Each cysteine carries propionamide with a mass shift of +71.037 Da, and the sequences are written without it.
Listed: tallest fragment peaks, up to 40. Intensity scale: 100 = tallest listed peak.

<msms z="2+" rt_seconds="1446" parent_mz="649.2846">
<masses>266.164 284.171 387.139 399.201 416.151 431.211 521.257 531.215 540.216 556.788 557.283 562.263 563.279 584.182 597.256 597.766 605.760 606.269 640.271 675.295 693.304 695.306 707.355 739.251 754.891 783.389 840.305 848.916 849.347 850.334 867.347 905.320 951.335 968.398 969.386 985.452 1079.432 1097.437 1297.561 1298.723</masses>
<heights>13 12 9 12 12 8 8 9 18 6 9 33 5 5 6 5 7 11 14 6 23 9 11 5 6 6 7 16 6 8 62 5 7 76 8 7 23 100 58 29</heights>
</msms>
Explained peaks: 1097.437 (y8) | 968.398 (y7) | 867.347 (y6) | 1297.561 (prec) | 562.263 (y4) | 693.304 (y5) | 1079.432 (y8-H2O) | 540.216 (y8-H2O^2) | 640.271 (prec-H2O^2) | 399.201 (y3) | 284.171 (y2) | 431.211 (b4) | 850.334 (y6-NH3) | 605.760 (y9^2) | 675.295 (y5-H2O) | 597.256 (y9-NH3^2) | 849.347 (y6-H2O) | 584.182 (int CMYD)
Proposed sequence: SLETCMYDHK [99%]
Modified residues: only the fixed ones
Formula: C54H84N14O19S2
Theoretical neutral mass: 1296.5479 Da
Precursor error: +5.2 ppm
Explained intensity: 70%
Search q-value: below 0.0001
Protein match: Cytoplasmic dynein 1 heavy chain 1 (DYNC1H1, Q14204)
Protein positions: 863-872
Observed mass: 1296.555 Da

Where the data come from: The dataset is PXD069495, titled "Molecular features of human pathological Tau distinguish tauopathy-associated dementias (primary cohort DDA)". The biological material was derived from Homo sapiens. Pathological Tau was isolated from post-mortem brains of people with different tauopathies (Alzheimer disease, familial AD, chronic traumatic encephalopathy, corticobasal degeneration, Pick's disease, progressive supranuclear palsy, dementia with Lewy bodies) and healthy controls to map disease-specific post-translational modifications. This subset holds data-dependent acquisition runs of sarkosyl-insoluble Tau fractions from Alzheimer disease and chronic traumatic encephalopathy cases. The protease used was trypsin. Instrument = timsTOF Pro.